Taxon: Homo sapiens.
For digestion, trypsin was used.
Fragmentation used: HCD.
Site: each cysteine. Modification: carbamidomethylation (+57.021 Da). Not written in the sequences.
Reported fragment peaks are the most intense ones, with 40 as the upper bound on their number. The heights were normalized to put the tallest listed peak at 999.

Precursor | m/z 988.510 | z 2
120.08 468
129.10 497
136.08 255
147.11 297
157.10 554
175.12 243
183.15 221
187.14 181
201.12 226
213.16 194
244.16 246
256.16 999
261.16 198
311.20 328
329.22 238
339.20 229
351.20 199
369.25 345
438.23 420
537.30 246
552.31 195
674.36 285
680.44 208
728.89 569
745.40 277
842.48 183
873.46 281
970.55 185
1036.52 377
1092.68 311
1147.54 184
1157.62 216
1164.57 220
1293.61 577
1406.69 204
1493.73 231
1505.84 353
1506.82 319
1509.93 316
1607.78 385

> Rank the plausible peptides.
* [Carbamyl]-IVLNSIEQYQAHVSGFK (99%)

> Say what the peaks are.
{"imm F": 120.08, "a1": 129.10, "imm Y": 136.08, "y1": 147.11, "b1": 157.10, "SI internal": 201.12, "VL internal": 213.16, "b2": 256.16, "y3": 351.20, "b3": 369.25, "y4": 438.23, "y5": 537.30, "b5-H2O": 552.31, "y6": 674.36, "y7": 745.40, "y8": 873.46, "y9": 1036.52, "y10-NH3": 1147.54, "y10": 1164.57, "y11": 1293.61, "y12": 1406.69, "y13": 1493.73, "y14": 1607.78}

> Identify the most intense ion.
At m/z 256.16: b2, corresponding to the first 2 residues (IV), charge 1+.

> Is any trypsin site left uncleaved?
Count: 0.

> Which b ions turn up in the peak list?
b1, b2 and b3.

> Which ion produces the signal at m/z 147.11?
Ion y1 is the peak at m/z 147.11: the last residue (K), charge 1+.